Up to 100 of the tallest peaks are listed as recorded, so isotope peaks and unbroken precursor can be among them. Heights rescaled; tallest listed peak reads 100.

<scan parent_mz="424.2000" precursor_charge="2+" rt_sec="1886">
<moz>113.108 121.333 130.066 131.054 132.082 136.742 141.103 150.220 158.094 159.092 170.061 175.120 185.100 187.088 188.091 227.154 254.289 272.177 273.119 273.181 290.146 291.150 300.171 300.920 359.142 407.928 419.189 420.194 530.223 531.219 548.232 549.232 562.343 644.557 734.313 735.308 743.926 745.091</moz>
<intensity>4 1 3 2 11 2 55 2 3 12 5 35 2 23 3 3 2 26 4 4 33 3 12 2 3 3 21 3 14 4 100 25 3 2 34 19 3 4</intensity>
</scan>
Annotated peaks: y1 +R = 175.120 | y2 +D = 290.146 | y3 +E = 419.189 | y4 +E = 548.232 | y5 +W = 734.313 | b2 +LW = 300.171 | y1-NH3 = 158.094 | y2-NH3 = 273.119 | y4-H2O = 530.223 | y5-NH3++ = 359.142 | a2 = 272.177 | immonium W = 159.092 | a2 iso1 = 273.181 | y2 iso1 = 291.150 | y3 iso1 = 420.194 | y4 iso1 = 549.232
Sequences that fit:
  LWEEDR | 90%
Modifications: none | Formula: C37H54N10O13 | Source protein: Cilia- and flagella-associated protein 53 (CFAP53, Q96M91) | Precursor neutral mass: 846.385 Da | Stretches of unproven order: none

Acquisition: The specimen is from Homo sapiens. Proteolysis was carried out with trypsin. Note that fragmentation was by HCD.